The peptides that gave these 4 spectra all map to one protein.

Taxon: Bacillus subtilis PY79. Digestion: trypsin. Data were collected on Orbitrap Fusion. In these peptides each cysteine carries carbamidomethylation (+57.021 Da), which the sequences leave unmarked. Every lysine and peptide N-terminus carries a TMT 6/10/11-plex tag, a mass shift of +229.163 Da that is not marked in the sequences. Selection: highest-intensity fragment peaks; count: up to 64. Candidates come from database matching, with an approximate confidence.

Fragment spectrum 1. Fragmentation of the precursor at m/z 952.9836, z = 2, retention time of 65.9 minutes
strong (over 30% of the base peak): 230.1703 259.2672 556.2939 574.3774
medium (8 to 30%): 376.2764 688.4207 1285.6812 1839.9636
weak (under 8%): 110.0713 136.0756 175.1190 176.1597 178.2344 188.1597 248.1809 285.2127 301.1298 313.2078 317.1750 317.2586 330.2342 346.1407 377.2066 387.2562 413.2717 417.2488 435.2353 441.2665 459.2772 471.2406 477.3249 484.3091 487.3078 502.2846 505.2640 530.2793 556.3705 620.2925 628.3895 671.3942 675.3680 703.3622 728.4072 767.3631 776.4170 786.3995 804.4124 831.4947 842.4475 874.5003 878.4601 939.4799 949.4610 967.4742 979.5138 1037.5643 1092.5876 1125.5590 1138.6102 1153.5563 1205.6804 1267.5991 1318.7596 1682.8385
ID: M[+15.9949]QN[+0.9840]FTYWNPTK
Confidence in the match: 98%
Next best: none
Fragment assignments: immonium Y (136.0756); tag ion (230.1703); y1 (376.2764); b1 (377.2066); b2-CH4SO (441.2665); y2 (477.3249); b2 (505.2640); b3-CH4SO (556.2939); y3-H2O (556.3705); y3 (574.3774); b3 (620.2925); y4-NH3 (671.3942); y4 (688.4207); b4-CH4SO (703.3622); b4 (767.3631); b5-CH4SO (804.4124); y5 (874.5003); b6-CH4SO (967.4742); y6 (1037.5643); y7 (1138.6102); b7-CH4SO (1153.5563); b8-CH4SO (1267.5991); y8 (1285.6812)

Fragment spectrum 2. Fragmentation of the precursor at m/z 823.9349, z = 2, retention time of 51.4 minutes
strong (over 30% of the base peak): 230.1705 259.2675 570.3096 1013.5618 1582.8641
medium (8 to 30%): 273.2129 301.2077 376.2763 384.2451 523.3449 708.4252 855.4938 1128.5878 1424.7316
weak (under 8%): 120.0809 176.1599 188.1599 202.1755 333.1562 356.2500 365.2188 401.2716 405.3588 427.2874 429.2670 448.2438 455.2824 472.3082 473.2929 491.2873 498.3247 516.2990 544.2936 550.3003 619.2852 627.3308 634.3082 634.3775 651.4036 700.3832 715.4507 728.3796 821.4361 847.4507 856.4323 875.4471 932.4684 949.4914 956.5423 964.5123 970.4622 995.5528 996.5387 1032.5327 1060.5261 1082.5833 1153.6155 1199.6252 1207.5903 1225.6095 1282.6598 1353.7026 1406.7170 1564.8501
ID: AM[+15.9949]AN[+0.9840]GTFGQFK
Confidence in the match: 99%
Next best: none
Fragment assignments: immonium F (120.0809); tag ion (230.1705); a1 (273.2129); b1 (301.2077); internal-FGQ (333.1562); y1 (376.2763); b2-CH4SO (384.2451); b2 (448.2438); b3-CH4SO (455.2824); a3 (491.2873); y2 (523.3449); b4-CH4SO (570.3096); b5-CH4SO (627.3308); b4 (634.3082); y3-NH3 (634.3775); y3 (651.4036); y4 (708.4252); b6-CH4SO (728.3796); y5 (855.4938); b7-CH4SO (875.4471); b8-CH4SO (932.4684); y6 (956.5423); y7-H2O (995.5528); y7-NH3 (996.5387); y7 (1013.5618); b9-CH4SO (1060.5261); y8 (1128.5878); y9 (1199.6252); b10-CH4SO (1207.5903); y10-CH4SO (1282.6598)

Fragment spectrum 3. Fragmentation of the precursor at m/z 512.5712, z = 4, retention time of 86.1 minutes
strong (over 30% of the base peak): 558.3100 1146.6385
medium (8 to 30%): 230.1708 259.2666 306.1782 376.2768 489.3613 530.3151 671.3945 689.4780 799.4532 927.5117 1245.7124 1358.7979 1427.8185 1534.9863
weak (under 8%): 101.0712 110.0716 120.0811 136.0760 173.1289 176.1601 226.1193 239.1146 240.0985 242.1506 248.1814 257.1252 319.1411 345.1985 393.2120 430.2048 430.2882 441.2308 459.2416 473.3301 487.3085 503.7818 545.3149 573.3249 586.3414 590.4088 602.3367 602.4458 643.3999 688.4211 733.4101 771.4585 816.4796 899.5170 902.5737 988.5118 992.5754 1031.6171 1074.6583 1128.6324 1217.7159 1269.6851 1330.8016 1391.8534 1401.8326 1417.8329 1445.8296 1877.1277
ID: SLN[+0.9840]KEDVLSILK
Confidence in the match: 99%
Next best: none
Fragment assignments: tag ion (230.1708); y1 (376.2768); b2 (430.2882); internal-KE (487.3085); y2 (489.3613); b3 (545.3149); internal-N[+0.9840]KE (602.3367); y3 (602.4458); b8-NH3²⁺ (671.3945); y4 (689.4780); b4 (902.5737); b5 (1031.6171); b6-H2O (1128.6324); b6 (1146.6385); a7 (1217.7159); b7 (1245.7124); a8 (1330.8016); b8 (1358.7979); a9 (1417.8329); b9-H2O (1427.8185); b9 (1445.8296)

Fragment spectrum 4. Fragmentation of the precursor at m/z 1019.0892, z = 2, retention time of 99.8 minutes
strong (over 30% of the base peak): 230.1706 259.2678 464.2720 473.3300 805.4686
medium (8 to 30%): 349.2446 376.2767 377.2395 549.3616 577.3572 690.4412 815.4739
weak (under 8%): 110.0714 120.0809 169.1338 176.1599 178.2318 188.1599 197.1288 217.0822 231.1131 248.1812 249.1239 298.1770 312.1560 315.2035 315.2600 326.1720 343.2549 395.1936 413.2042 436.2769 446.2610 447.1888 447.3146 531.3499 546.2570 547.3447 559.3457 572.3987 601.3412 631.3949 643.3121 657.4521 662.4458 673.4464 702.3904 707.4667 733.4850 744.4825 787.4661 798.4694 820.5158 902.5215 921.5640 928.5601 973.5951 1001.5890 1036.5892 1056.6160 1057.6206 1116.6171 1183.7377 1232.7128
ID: FSILDPVN[+0.9840]TFTVPK
Confidence in the match: 99%
Next best: none
Fragment assignments: immonium F (120.0809); internal-PV-CO (169.1338); internal-PV (197.1288); internal-N[+0.9840]T (217.0822); tag ion (230.1706); internal-TF-H2O (231.1131); internal-TF (249.1239); internal-TVP (298.1770); internal-DPV (312.1560); internal-LDP (326.1720); a1 (349.2446); y1 (376.2767); b1 (377.2395); internal-PVN[+0.9840]T (413.2042); a2 (436.2769); b2-H2O (446.2610); b2 (464.2720); y2 (473.3300); a3 (549.3616); b3-H2O (559.3457); y3 (572.3987); b3 (577.3572); a4 (662.4458); y4 (673.4464); b4 (690.4412); b5 (805.4686); y5 (820.5158); b6 (902.5215); y6 (921.5640); a7 (973.5951); b7 (1001.5890); y7 (1036.5892); b8 (1116.6171); y9 (1232.7128)

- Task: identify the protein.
  Probable NADH-dependent butanol dehydrogenase 1 (yugJ, O05239).

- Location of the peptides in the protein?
  MQNFTYWNPTK (1-11), FSILDPVNTFTVPK (172-185), AMANGTFGQFK (362-372), SLNKEDVLSILK (373-384).

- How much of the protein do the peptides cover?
  Residue count: 48 covered of 387 total (12%).